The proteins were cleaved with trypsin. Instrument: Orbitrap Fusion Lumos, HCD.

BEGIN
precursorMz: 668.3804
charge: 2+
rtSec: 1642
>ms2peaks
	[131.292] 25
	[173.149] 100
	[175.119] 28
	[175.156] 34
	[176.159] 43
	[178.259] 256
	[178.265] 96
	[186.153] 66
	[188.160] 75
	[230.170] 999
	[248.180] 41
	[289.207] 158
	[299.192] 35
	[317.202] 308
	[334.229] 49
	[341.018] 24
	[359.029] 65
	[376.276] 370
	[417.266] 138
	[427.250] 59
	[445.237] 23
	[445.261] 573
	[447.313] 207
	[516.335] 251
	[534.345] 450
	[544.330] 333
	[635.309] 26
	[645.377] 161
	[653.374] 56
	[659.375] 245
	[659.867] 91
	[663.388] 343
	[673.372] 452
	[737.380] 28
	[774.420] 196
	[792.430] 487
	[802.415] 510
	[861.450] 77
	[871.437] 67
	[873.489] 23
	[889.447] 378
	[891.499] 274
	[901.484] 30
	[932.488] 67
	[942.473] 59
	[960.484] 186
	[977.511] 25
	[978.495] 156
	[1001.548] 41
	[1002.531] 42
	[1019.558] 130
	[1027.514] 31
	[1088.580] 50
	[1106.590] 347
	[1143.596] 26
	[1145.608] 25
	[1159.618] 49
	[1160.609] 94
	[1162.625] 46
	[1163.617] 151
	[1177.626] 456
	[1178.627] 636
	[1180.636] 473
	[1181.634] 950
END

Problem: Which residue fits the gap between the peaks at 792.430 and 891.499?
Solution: A residue mass of 99.068, that of valine (V), matches the observed gap of 99.069.

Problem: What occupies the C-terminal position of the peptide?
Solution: Lysine, symbol K.

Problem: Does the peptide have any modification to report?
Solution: Yep: a TMT 6/10/11-plex tag on the N-terminus and a TMT 6/10/11-plex tag on K8.

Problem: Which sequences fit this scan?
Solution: [TMT6plex]-SQVEESAK[TMT6plex]
Posterior probability: 99%

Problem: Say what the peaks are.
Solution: {"intact tag": 230.170, "a1": 289.207, "b1": 317.202, "y1": 376.276, "a2": 417.266, "b2-H2O": 427.250, "b2": 445.261, "y2": 447.313, "a3": 516.335, "y3": 534.345, "b3": 544.330, "y4-H2O": 645.377, "precursor-H2O++": 659.375, "precursor-NH3++": 659.867, "y4": 663.388, "b4": 673.372, "y5-H2O": 774.420, "y5": 792.430, "b5": 802.415, "a6": 861.450, "b6-H2O": 871.437, "y6-H2O": 873.489, "b6": 889.447, "y6": 891.499, "a7": 932.488, "b7-H2O": 942.473, "b7": 960.484, "y7-H2O": 1001.548, "y7-NH3": 1002.531, "y7": 1019.558}

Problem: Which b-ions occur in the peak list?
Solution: b1, b2, b3, b4, b5, b6 and b7.

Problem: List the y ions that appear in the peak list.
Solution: y1, y2, y3, y4, y5, y6 and y7.

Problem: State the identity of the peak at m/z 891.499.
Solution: That peak, m/z 891.499, is y6: the last 6 residues (VEESAK), charge 1+.

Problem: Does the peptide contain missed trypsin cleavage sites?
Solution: None.